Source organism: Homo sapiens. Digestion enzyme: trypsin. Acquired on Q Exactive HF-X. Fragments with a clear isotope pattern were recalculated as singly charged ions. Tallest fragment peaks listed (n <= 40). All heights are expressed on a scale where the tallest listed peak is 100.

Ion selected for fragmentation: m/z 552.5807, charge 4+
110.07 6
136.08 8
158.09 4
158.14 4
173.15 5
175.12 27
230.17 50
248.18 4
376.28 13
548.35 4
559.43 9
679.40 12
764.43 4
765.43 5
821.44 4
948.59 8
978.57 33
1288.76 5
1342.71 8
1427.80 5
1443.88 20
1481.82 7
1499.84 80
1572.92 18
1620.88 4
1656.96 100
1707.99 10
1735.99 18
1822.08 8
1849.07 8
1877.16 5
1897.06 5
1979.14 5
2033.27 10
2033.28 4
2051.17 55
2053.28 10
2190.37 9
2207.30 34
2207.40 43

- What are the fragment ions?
  175.12 y1
764.43 y6
1620.88 y12
1443.88 b7
1572.92 b8
1735.99 b9
1849.07 b10
158.09 y1-17
559.43 a1
1707.99 a9
2207.30 precursor
136.08 imm Y
230.17 intact tag

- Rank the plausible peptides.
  {"(tmt)-K(tmt)GPEK(tmt)TDEYLLAR": 0.99}

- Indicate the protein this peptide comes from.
  Disabled homolog 2 (DAB2, P98082), residues 30 to 42.

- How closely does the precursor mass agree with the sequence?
  The theoretical m/z is 552.5805, which gives an error of +0.3 ppm.

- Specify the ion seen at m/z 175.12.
  The ion y1 gives the peak at m/z 175.12; it corresponds to the last residue (R), charge 1+.

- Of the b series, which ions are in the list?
  b7, b8, b9 and b10.